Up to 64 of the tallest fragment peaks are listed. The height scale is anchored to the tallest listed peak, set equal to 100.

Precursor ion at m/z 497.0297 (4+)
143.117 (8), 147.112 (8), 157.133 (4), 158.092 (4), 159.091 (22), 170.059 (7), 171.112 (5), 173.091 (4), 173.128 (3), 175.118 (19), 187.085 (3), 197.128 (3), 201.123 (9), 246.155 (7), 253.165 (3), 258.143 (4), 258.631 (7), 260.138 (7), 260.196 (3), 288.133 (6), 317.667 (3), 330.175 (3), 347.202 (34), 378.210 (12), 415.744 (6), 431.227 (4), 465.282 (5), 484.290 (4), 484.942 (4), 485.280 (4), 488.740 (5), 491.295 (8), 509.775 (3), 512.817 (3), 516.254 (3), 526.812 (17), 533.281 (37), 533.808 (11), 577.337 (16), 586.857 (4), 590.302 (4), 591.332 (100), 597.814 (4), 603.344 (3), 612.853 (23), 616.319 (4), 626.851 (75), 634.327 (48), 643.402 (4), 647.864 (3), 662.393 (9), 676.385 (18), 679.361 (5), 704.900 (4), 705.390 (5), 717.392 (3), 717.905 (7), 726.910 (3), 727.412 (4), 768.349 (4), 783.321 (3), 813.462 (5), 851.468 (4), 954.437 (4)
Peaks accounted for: y1 at 175.118 | y2 at 246.155 | y3 at 347.202 | y4 at 533.281 | y5 at 634.327 | y5²⁺ at 317.667 | b4 at 484.290 | b6²⁺ at 378.210 | b8²⁺ at 491.295 | b9²⁺ at 526.812 | b10²⁺ at 591.332 | b11²⁺ at 626.851 | b12²⁺ at 676.385 | b13²⁺ at 726.910 | b13³⁺ at 484.942 | y1-NH3 at 158.092 | y3-NH3 at 330.175 | y4-NH3 at 516.254 | y4-NH3²⁺ at 258.631 | y5-H2O at 616.319 | b2-NH3 at 253.165 | b7-NH3 at 851.468 | b13-H2O²⁺ at 717.905 | internal-AV-CO at 143.117 | internal-AV at 171.112 | internal-TA at 173.091 | internal-VT-CO at 173.128 | internal-VT at 201.123 | internal-TW-CO at 260.138 | internal-TW at 288.133 | Imm-W at 159.091 | b13³⁺+i at 485.280 | b13²⁺+i at 727.412
Interpretation: LRVDRDILAEAVTWTAR [99%]
Mods: none
Molecular formula: C87H145N27O26
Mass error: +2.2 ppm
Cleavages seen: 11 of 16
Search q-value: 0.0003
Precursor neutral mass: 1984.090 Da
Order not fixed by the main ion series: L1-D4, R5-D6

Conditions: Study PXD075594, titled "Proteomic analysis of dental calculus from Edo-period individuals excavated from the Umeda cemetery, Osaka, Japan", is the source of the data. The peptides come from proteins digested with trypsin. Instrument = Q Exactive Plus; fragmentation = HCD.